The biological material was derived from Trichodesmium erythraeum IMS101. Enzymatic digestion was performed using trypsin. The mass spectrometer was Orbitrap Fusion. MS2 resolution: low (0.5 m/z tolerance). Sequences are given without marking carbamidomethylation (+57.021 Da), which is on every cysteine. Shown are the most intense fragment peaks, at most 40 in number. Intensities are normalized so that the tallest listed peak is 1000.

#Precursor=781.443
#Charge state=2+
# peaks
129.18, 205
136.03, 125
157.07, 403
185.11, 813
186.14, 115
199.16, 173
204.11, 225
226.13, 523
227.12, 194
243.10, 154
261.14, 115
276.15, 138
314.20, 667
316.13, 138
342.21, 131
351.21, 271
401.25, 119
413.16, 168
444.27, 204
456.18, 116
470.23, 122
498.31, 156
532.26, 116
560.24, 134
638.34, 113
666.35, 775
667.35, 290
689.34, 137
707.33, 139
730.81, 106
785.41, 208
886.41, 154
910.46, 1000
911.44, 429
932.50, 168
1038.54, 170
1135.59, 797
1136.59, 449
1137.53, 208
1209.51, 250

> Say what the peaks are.
y2 +GK = 204.11 | y3 +F = 351.21 | y4 +F = 498.31 | y6 +PA = 666.35 | y8 +PF = 910.46 | y8++ = 456.18 | y9 +K = 1038.54 | y10 +P = 1135.59 | y12++ +EI = 689.34 | b2 +AL = 185.11 | b3 +E = 314.20 | y1-H2O = 129.18 | a2 = 157.07 | y6 M+1 = 667.35 | y8 M+1 = 911.44 | y10 M+1 = 1136.59

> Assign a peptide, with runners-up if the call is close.
ALEIPKPFPAFFGK
Estimated probability: 99%

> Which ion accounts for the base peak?
The signal at m/z 910.46 corresponds to y8, namely the last 8 residues (PFPAFFGK), charge 1+.

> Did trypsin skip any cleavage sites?
Missed cleavages: none.